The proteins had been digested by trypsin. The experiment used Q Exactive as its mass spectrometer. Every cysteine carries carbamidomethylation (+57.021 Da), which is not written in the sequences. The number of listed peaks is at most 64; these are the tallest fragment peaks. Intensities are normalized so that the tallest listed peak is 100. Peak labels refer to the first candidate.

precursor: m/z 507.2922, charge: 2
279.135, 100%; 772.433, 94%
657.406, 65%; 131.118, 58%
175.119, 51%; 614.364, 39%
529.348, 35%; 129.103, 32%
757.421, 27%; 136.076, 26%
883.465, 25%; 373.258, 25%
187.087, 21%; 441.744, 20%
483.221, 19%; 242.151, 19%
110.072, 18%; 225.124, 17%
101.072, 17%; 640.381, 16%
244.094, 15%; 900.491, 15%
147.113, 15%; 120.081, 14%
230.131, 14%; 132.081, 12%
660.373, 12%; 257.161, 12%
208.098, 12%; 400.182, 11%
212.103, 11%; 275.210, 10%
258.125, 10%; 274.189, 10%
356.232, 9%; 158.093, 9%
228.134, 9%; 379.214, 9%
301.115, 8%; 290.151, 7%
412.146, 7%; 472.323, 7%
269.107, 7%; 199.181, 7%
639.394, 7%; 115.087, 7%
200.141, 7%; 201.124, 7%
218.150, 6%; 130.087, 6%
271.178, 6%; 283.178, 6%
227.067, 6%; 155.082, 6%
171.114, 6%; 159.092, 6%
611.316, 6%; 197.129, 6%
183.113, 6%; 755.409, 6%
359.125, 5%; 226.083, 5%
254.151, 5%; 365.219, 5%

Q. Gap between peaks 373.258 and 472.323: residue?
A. A difference of 99.065 is observed; it matches valine (V), residue mass 99.068.

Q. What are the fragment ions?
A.
mz,ion
175.119,y1 +R
274.189,y2 +V
373.258,y3 +V
472.323,y4 +V
529.348,y5 +G
657.406,y6 +Q
772.433,y7 +D
900.491,y8 +Q
242.151,b2 +LQ
158.093,y1-NH3
257.161,y2-NH3
356.232,y3-NH3
640.381,y6-NH3
755.409,y7-NH3
883.465,y8-NH3
441.744,y8-H2O(2+)
225.124,b2-NH3
301.115,int. DQG
400.182,int. DQGV
101.072,imm(Q)

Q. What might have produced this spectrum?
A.
#1 LQDQGVVVR, near certain